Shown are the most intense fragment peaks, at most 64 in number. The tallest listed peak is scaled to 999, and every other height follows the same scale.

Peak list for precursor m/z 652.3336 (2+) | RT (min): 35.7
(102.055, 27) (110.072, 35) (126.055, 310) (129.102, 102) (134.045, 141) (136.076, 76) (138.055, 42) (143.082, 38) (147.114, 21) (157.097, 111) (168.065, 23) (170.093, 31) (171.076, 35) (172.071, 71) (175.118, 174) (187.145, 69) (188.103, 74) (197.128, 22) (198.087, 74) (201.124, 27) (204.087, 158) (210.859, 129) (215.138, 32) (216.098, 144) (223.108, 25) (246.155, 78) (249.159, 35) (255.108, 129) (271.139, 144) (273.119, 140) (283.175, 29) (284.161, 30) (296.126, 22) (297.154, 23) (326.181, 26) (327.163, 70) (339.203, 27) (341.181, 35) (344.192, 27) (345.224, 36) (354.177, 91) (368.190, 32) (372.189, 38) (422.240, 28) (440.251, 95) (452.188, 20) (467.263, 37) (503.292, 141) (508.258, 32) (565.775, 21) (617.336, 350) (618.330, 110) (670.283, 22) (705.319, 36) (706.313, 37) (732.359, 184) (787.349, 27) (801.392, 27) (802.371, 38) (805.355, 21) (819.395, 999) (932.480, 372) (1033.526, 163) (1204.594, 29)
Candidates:
1) VGNTLSDNGTVAR, confident, 99%
Mods: none
Chemical formula: C52H90N18O21
Precursor mass error: -0.1 ppm
Matched intensity: 70%
Backbone bonds with an ion: 11 of 12
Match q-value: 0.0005
Stretches of unproven order: G9-T10
Marked peaks:
mz,ion
175.118,y1
246.155,y2
345.224,y3
503.292,y5
617.336,y6
732.359,y7
819.395,y8
932.480,y9
1033.526,y10
1204.594,y12
157.097,b2
271.139,b3
372.189,b4
802.371,y8-NH3
508.258,y10-H2O^2+
565.775,y11-NH3^2+
354.177,b4-H2O
467.263,b5-H2O
129.102,a2
344.192,a4
172.071,int. GN
187.145,int. TL-CO
188.103,int. NT-CO
197.128,int. TL-H2O
198.087,int. NT-H2O
201.124,int. LS
215.138,int. TL
216.098,int. NT
255.108,int. GNT-H2O
273.119,int. GNT
618.330,y6 13C

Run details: The sample: organism: human gut metagenome; material: feces. Digested with trypsin. Recorded on Q Exactive HF.